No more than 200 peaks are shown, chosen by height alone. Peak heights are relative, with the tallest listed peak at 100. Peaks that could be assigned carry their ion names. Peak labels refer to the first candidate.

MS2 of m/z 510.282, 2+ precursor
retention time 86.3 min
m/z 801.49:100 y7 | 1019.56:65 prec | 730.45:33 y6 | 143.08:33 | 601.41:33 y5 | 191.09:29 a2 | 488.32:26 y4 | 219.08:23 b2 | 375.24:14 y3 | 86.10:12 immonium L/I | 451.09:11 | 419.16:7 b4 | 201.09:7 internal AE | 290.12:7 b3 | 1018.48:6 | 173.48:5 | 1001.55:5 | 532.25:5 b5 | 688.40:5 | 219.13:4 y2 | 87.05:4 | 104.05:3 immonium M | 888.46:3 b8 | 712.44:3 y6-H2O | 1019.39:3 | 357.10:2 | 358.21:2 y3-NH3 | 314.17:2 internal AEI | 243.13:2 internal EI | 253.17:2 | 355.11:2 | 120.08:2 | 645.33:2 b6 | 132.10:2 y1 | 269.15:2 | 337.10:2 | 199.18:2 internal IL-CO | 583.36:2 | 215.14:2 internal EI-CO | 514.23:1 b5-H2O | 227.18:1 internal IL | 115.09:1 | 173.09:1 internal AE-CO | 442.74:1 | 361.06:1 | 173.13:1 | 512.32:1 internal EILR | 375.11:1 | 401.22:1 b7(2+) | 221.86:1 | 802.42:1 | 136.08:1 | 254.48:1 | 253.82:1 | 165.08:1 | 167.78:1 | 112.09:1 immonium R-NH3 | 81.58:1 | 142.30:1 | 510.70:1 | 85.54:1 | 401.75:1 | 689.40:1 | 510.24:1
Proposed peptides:
* SMAEILRSL: 99%
PTMs: none; Monoisotopic mass: 1018.5481 Da; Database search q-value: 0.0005; Taxon: Homo sapiens; Residues the ladder does not order: S1-M2

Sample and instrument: The sample was obtained from Homo sapiens. Recorded for this sample: run type: fraction series; strain: SK-N-MC expressing HLA-A*02:01; material: cells; health: Ewing sarcoma; treatment: untreated; extract: HLA class I peptides (bb7.2 immunoprecipitation); fraction: 8. Enzyme field: none; sample not digested. The mass spectrometer used for acquisition was Orbitrap Fusion.